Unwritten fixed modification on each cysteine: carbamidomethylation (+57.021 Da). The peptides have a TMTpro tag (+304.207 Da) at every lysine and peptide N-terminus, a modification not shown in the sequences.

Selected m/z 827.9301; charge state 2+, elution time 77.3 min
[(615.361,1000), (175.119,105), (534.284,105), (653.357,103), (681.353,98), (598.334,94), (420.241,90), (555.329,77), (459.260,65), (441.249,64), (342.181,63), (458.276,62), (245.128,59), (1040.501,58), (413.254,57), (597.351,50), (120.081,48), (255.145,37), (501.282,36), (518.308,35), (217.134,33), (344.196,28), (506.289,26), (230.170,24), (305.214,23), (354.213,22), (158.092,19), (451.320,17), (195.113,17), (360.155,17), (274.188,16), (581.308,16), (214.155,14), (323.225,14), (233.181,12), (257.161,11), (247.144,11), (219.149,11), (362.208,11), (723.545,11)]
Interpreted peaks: 120.081 (immonium F); 158.092 (y(1)-NH3); 175.119 (y(1)); 195.113 (internal PP); 217.134 (internal FP-CO); 219.149 (internal FV-CO); 245.128 (internal FP); 247.144 (internal FV); 257.161 (y(2)-NH3); 274.188 (y(2)); 305.214 (cleaved tag); 342.181 (internal PPF); 344.196 (internal PFV); 360.155 (internal PFD); 420.241 (b(1)); 441.249 (internal PPFV); 501.282 (y(4)-NH3); 506.289 (a(2)); 518.308 (y(4)); 534.284 (b(2)); 598.334 (y(5)-NH3); 615.361 (y(5)); 653.357 (a(3)); 681.353 (b(3)); 1040.501 (b(6))
Hits:
1. DNFPFDPPFVR, probability 99%
Formula: C73[13C]7H112N16[15N]2O20; Theoretical neutral mass: 1653.8476 Da; Precursor error: -1.2 ppm; Explained intensity: 82%

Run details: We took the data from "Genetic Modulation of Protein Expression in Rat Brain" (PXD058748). The sample analysed here came from Rattus norvegicus. The digestion used trypsin. Instrument: Orbitrap Fusion, HCD.